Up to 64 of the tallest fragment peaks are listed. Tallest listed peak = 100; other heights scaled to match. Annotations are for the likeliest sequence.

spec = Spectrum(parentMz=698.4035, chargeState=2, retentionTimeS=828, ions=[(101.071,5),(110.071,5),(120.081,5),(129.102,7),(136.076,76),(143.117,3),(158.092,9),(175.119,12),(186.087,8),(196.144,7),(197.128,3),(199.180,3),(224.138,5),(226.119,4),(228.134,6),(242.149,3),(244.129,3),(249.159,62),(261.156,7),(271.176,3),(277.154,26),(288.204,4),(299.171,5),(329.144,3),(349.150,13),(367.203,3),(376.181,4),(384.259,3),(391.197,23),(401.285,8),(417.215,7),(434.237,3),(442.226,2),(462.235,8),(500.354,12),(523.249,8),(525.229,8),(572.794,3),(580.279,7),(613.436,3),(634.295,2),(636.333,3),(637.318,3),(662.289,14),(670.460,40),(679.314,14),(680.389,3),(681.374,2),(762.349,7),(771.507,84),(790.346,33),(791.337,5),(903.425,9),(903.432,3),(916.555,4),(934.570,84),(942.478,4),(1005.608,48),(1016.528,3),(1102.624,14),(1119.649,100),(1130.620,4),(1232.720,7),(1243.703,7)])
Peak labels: y1 +R = 175.119, y2 +L = 288.204, y3 +L = 401.285, y4 +V = 500.354, y5 +I = 613.436, y6 +G = 670.460, y7 +T = 771.507, y8 +Y = 934.570, y9 +A = 1005.608, y10 +N = 1119.649, b2 +YL = 277.154, b3 +N = 391.197, b4 +A = 462.235, y1-NH3 = 158.092, y2-NH3 = 271.176, y3-NH3 = 384.259, y8-H2O = 916.555, y10-NH3 = 1102.624, a2 = 249.159, a4 = 434.237, internal-NA = 186.087, internal-LN = 228.134, internal-LNA = 299.171, internal-NAY = 349.150, imm Y = 136.076
Leading candidate: YLNAYTGIVLLR (prob. 0.99)
Modified residues: none
Elemental formula: C66H106N16O17
Calculated mass: 1394.7922 Da
Mass error: +0.2 ppm
Explained intensity: 74%
Cleavages seen: 10 of 11
Stretches of unproven order: Y1-L2

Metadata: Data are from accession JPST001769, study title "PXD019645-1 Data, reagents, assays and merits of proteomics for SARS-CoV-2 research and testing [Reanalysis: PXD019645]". The protease here was trypsin. Data acquired on Orbitrap Fusion Lumos.